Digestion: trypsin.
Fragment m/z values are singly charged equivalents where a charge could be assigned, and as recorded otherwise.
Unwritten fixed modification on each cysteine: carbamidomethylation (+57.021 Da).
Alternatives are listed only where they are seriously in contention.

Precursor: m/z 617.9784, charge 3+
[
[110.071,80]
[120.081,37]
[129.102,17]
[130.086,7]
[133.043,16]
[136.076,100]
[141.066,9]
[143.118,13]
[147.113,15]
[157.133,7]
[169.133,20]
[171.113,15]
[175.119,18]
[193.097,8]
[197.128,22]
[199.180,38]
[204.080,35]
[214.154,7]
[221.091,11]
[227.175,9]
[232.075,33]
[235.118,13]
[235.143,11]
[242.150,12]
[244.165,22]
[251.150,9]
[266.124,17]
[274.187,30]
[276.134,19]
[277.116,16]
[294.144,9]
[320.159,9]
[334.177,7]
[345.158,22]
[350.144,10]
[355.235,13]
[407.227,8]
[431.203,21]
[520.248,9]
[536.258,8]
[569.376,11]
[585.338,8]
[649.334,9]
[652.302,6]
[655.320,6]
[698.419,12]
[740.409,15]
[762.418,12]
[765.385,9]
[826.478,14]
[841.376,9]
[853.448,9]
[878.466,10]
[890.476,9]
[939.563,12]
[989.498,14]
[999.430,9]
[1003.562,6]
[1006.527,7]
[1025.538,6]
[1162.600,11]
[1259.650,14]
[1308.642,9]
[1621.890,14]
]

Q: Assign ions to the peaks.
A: y2 = 294.14; y3 = 431.20; y6 = 740.41; y9 = 1025.54; y10 = 1162.60; y11 = 1259.65; b2 = 171.11; b3 = 334.18; b12 = 1308.64; y2-H2O = 276.13; y2-NH3 = 277.12; a2 = 143.12; int GYV = 320.16; int PHD = 350.14; int PHDVA = 520.25; Imm-H = 110.07; Imm-F = 120.08; Imm-C(cam) = 133.04; Imm-Y = 136.08

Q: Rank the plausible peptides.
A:
- LGYVCPHDVAPVLHQF [high]

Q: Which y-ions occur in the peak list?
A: y2, y3, y6, y9, y10 and y11.

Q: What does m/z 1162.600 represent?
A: Identity of m/z 1162.600: y10 - the last 10 residues (HDVAPVLHQF), charge 1+.

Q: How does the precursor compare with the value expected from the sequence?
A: m/z calculated: 617.9785. Resulting error: -0.2 ppm.